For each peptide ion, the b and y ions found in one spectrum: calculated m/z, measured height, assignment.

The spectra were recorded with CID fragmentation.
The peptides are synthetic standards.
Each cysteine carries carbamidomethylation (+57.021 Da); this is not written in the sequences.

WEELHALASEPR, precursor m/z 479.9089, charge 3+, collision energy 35
136.589 1 y2^2+
175.119 5 y1
201.111 3 y3^2+
272.172 100 y2
280.145 6 y5^2+
316.129 16 b2
336.687 2 y6^2+
348.161 8 b5^2+
372.206 4 y7^2+
383.680 12 b6^2+
401.214 8 y3
440.222 9 b7^2+
445.172 6 b3
488.246 38 y4
497.277 23 y9^2+
519.256 3 b9^2+
558.256 3 b4
559.283 60 y5
561.799 55 y10^2+
583.777 11 b10^2+
626.320 77 y11^2+
632.304 1 b11^2+
672.367 23 y6
695.315 4 b5
743.405 13 y7
766.352 4 b6
879.436 3 b7
880.464 2 y8
950.473 2 b8
993.548 1 y9
1037.505 1 b9
1122.590 1 y10

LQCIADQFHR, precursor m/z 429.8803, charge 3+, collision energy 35
156.593 1 y2^2+
175.119 4 y1
230.127 1 y3^2+
242.150 26 b2
294.156 5 y4^2+
312.178 4 y2
351.670 4 y5^2+
387.188 9 y6^2+
402.181 10 b3
443.730 12 y7^2+
459.246 5 y3
515.265 18 b4
523.745 100 y8^2+
557.261 3 b9^2+
586.302 1 b5
587.305 15 y4
587.775 15 y9^2+
701.329 2 b6
702.332 4 y5
773.369 5 y6
829.387 1 b7
886.453 1 y7

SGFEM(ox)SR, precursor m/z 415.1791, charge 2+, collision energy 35
145.061 4 b2
175.119 4 y1
262.151 13 y2
269.618 5 y4^2+
292.129 16 b3
343.152 100 y5^2+
371.663 13 y6^2+
409.186 14 y3
421.172 3 b4
538.229 63 y4
568.207 5 b5
655.239 2 b6
685.297 20 y5
742.319 4 y6